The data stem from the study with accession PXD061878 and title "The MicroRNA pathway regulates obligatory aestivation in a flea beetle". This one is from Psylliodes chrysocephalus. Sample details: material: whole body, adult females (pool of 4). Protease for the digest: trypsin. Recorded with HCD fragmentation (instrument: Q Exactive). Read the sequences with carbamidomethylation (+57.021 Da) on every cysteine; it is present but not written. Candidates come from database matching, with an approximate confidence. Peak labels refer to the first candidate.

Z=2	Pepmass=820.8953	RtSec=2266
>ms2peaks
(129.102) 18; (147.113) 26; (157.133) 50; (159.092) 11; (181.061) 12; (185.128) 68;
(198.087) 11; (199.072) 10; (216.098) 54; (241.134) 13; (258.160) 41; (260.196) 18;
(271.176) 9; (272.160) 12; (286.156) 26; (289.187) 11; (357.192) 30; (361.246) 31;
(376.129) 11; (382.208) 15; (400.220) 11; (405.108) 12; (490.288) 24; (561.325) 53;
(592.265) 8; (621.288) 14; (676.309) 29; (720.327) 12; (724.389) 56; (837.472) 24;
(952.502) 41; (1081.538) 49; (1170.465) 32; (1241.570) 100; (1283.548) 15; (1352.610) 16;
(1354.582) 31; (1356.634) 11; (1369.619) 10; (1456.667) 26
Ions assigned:
- 147.113: y1
- 260.196: y2
- 361.246: y3
- 490.288: y4
- 561.325: y5
- 724.389: y6
- 837.472: y7
- 952.502: y8
- 1081.538: y9
- 1241.570: y10
- 621.288: y10++
- 1369.619: y11
- 1456.667: y12
- 185.128: b2
- 272.160: b3
- 400.220: b4
- 129.102: y1-H2O
- 1352.610: y11-NH3
- 676.309: y11-H2O++
- 720.327: y12-NH3++
- 382.208: b4-H2O
- 157.133: a2
- 198.087: SQ-H2O internal
- 216.098: SQ internal
- 376.129: SQC internal
- 405.108: CED internal
Best hit: LASQCEDLYAETLK - 99%
Formula: C70H113N17O26S
Calculated monoisotopic mass: 1639.7763 Da
Mass error: -0.2 ppm
Matched intensity: 75%
Measured neutral mass: 1639.776 Da
Order not fixed by the main ion series: L1-A2
Apparently also in the isolation window: WVAIGDENYGEGSSR/2 at m/z 820.37, with b2 286.156, b3 357.192, y6 592.265, y11 1170.465, y12 1283.548, y13 1354.582